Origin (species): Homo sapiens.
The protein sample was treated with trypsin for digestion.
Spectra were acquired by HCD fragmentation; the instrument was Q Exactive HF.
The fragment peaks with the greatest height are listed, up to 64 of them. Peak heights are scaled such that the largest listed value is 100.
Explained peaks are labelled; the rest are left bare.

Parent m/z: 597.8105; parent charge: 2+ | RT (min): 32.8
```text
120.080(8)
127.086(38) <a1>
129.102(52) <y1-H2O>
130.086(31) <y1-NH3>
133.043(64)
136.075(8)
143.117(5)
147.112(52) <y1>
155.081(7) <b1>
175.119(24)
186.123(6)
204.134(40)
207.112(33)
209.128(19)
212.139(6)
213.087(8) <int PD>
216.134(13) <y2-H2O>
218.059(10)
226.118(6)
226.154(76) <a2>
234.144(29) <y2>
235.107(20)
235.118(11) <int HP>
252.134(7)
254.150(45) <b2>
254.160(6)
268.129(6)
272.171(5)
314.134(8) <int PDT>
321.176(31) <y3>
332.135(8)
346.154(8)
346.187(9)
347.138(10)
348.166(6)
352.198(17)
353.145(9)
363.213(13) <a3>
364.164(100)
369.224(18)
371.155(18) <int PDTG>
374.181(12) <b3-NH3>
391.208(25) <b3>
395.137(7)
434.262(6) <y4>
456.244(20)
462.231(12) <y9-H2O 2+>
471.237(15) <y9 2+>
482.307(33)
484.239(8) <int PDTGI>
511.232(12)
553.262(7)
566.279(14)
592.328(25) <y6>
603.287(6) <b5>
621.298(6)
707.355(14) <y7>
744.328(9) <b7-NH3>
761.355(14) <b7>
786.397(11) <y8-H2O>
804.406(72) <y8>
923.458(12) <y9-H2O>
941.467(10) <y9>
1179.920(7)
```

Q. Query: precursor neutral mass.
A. 1193.606 Da [(m/z − 1.00728) × 2].

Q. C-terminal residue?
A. K, that is, lysine.

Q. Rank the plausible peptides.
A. [Delta:H(2)C(2)]-QVHPDTGISSK
Confidence in the match: good
Also possible: none